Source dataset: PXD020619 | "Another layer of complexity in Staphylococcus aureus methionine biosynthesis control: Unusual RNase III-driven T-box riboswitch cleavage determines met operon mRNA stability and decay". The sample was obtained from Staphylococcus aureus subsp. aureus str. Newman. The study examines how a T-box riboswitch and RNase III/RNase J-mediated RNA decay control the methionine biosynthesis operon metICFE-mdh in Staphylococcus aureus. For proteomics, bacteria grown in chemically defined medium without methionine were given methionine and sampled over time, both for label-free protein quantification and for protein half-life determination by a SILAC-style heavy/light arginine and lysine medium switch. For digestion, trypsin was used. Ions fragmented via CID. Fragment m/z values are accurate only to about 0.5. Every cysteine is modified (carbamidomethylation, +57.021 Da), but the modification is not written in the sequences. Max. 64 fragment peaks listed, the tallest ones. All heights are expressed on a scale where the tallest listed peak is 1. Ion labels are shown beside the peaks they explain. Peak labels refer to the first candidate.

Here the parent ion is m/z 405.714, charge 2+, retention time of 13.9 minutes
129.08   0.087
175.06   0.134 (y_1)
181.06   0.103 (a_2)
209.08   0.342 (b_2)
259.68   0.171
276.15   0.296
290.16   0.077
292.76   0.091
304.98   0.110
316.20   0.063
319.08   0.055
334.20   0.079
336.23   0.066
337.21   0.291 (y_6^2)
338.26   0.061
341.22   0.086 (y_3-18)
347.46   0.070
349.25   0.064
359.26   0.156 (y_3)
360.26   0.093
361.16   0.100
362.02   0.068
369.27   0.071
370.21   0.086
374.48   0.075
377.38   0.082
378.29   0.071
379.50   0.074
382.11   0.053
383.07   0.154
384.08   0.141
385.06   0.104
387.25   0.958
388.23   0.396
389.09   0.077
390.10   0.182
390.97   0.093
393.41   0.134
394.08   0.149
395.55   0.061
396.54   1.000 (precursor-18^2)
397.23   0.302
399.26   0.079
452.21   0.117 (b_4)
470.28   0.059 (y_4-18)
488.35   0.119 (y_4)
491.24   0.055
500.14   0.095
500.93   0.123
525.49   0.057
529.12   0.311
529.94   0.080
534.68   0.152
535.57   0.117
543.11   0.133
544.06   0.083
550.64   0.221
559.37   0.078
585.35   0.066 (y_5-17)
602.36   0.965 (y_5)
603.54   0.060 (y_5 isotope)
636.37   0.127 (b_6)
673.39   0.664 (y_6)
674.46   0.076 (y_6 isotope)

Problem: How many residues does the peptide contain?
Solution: The peptide is 7 residues long.

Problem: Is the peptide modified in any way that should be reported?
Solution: No, nothing to report.

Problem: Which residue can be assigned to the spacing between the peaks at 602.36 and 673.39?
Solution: The distance between the peaks is 71.03, which fits the residue mass of alanine (A), 71.04.

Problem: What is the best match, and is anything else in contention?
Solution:
- HANELAR (very high)